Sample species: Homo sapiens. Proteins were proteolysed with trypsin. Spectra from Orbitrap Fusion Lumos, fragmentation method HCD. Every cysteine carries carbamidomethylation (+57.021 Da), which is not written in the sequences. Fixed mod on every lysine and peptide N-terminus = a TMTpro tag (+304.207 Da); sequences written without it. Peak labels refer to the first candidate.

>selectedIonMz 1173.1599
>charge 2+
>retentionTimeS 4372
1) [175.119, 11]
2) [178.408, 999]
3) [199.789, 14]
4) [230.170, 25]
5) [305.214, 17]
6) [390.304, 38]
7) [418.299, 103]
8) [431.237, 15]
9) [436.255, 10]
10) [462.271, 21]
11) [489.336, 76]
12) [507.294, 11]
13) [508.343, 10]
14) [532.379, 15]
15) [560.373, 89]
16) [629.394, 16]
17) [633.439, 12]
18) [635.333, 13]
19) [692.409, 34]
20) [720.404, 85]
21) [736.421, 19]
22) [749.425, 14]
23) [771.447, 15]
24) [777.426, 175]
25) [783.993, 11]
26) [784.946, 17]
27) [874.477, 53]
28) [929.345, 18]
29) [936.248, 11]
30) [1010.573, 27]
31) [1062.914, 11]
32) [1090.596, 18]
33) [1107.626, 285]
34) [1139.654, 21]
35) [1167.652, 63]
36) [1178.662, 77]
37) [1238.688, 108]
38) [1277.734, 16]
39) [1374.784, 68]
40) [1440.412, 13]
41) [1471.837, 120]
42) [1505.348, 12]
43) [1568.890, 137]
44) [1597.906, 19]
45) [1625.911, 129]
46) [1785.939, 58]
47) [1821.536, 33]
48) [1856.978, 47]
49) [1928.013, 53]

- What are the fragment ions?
  175.119 is y1 | 305.214 is intact tag | 390.304 is a1 | 418.299 is b1 | 431.237 is y5 | 436.255 is internal PPAAV | 462.271 is internal PPPVA | 489.336 is b2 | 507.294 is internal PPAAVA | 532.379 is a3 | 560.373 is b3 | 692.409 is a4 | 720.404 is b4 | 736.421 is y17++ | 749.425 is a5 | 771.447 is y9 | 777.426 is b5 | 784.946 is y18++ | 874.477 is b6 | 1010.573 is y12 | 1090.596 is y13-NH3 | 1107.626 is y13 | 1139.654 is a9 | 1167.652 is b9 | 1178.662 is y14 | 1238.688 is b10 | 1277.734 is y15 | 1374.784 is y16 | 1471.837 is y17 | 1568.890 is y18 | 1625.911 is y19 | 1785.939 is y20 | 1856.978 is y21 | 1928.013 is y22

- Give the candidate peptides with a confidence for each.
  LAACGPPPVAPPAAVAAVAGGAR
Certainty: confident
Other possibilities: -

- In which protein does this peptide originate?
  Insulin-like growth factor-binding protein 2 (IGFBP2, P18065), residues 50 to 72.